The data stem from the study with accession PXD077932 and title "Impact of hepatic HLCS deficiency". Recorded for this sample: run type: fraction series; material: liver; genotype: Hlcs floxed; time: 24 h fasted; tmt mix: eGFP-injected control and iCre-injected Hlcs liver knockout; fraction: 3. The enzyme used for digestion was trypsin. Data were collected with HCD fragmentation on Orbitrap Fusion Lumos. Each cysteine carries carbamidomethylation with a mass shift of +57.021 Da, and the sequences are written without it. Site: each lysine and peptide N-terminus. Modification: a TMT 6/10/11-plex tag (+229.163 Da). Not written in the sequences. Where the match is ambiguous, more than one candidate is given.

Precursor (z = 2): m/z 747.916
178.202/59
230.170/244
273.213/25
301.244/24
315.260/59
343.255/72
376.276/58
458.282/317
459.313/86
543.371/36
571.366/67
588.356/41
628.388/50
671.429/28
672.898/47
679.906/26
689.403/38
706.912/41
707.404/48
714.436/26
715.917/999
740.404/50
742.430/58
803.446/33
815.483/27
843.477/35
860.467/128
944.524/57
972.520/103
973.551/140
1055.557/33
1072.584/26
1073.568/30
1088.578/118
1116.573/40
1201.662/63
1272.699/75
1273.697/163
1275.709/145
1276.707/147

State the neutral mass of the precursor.
1493.817 Da, where the mass equals 2 times (m/z − 1.00728).

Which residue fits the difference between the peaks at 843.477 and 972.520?
The two peaks differ by 129.043; this matches glutamate (E), residue mass 129.043.

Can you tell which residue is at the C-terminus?
The residue is lysine (K).

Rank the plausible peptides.
LDIGNTEM[Oxidation]K 99%

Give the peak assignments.
m/z 376.276: y1
m/z 343.255: b1
m/z 458.282: b2
m/z 571.366: b3
m/z 628.388: b4
m/z 742.430: b5
m/z 843.477: b6
m/z 972.520: b7
m/z 459.313: y2-CH4SO
m/z 588.356: y3-CH4SO
m/z 689.403: y4-CH4SO
m/z 803.446: y5-CH4SO
m/z 860.467: y6-CH4SO
m/z 973.551: y7-CH4SO
m/z 1088.578: y8-CH4SO
m/z 1055.557: b8-CH4SO
m/z 315.260: a1
m/z 543.371: a3
m/z 714.436: a5
m/z 815.483: a6
m/z 944.524: a7
m/z 715.917: prec-CH4SO 2+
m/z 230.170: tag ion

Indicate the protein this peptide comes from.
B-cell receptor-associated protein 31 (Bcap31, Q61335), residues 168 to 176.

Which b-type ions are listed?
b1, b2, b3, b4, b5, b6 and b7.

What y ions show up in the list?
y1.

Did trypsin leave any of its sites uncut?
There are none.